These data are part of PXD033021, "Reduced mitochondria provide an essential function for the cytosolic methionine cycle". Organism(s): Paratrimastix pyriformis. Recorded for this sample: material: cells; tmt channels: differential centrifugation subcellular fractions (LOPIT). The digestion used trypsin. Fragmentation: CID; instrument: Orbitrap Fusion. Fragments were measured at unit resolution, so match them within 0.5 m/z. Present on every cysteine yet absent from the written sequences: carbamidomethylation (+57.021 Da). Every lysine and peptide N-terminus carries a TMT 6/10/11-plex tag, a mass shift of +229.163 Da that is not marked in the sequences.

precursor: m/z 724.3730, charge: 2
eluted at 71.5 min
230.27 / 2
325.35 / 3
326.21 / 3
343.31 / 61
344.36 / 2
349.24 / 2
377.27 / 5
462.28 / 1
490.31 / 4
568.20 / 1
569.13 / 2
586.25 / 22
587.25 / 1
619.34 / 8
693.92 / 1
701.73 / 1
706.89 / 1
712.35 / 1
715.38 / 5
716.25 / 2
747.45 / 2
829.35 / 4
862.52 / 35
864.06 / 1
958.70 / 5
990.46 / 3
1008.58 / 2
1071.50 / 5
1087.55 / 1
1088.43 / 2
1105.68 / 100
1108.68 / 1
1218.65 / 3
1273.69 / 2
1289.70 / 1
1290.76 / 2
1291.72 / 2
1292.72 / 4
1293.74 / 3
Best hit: FIEQDQDPAR (confidence 0.99)
Mods: only the fixed ones | Elemental formula: C60[13C]4H99N16[15N]O21 | Mass error: +0.6 ppm | Organism: Paratrimastix pyriformis | Observed mass: 1446.731 Da
Assignments: y3 = 343.31, y5 = 586.25, y7 = 829.35, y9 = 1071.50, b1 = 377.27, b2 = 490.31, b3 = 619.34, b4 = 747.45, b5 = 862.52, b6 = 990.46, b7 = 1105.68, b9 = 1273.69, y3-H2O = 325.35, p-H2O 2+ = 715.38, y5 M+1 = 587.25